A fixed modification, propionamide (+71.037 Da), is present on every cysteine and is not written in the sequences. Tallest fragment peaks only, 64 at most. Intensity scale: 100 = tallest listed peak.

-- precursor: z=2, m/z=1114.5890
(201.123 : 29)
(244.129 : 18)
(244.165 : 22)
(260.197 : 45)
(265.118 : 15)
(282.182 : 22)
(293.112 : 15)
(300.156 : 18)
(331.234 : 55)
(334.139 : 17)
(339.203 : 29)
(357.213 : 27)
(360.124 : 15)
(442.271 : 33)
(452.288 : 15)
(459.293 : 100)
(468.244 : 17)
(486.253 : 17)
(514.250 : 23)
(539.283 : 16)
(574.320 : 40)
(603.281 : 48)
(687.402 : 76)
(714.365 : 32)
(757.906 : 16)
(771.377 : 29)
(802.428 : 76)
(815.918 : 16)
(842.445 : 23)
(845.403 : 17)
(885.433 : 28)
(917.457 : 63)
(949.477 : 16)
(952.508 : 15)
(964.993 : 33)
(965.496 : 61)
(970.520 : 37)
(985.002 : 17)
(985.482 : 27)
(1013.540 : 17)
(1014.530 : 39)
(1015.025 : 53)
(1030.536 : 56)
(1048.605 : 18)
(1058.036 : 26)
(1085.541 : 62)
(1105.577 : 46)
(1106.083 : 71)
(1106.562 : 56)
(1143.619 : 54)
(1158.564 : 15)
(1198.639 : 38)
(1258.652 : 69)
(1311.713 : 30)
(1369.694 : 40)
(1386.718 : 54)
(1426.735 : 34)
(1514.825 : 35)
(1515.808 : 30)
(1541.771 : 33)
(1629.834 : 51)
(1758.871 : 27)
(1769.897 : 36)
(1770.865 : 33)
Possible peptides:
#1 LSVGLEDKQDLLDDLDQALK (0.99)
PTMs: none; Molecular formula: C96H162N24O36; Calculated monoisotopic mass: 2227.1584 Da; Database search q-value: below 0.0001; Precursor neutral mass: 2227.163 Da; Order not fixed by the main ion series: L19-K20
Labelled peaks: 201.123 is b2; 244.129 is internal-DK; 260.197 is y2; 282.182 is b3-18; 300.156 is internal-GLE; 331.234 is y3; 339.203 is b4-18; 357.213 is b4; 442.271 is y4-17; 452.288 is b5-18; 459.293 is y4; 486.253 is internal-LEDK; 574.320 is y5; 687.402 is y6; 714.365 is b7; 757.906 is y13(2+); 771.377 is b14(2+); 802.428 is y7; 885.433 is b16(2+); 917.457 is y8; 949.477 is b17(2+); 952.508 is b9-18; 964.993 is y17(2+); 965.496 is y17(2+) M+1; 970.520 is b9; 985.002 is b18(2+); 1014.530 is y18(2+); 1015.025 is y18(2+) M+1; 1030.536 is y9; 1058.036 is y19(2+); 1085.541 is b10; 1105.577 is p-18(2+); 1106.083 is p-17(2+); 1143.619 is y10; 1198.639 is b11; 1258.652 is y11; 1311.713 is b12; 1369.694 is y12-17; 1386.718 is y12; 1426.735 is b13; 1514.825 is y13; 1541.771 is b14; 1629.834 is y14; 1758.871 is y15; 1769.897 is b16

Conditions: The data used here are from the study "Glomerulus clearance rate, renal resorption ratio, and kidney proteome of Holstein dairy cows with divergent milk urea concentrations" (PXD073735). The biological material was derived from Bos taurus. Experimental condition: strain: German Holstein; material: kidney cortex and medulla; medium: total mixed ration, 15% crude protein. The protease here was trypsin. Instrument: Q Exactive HF.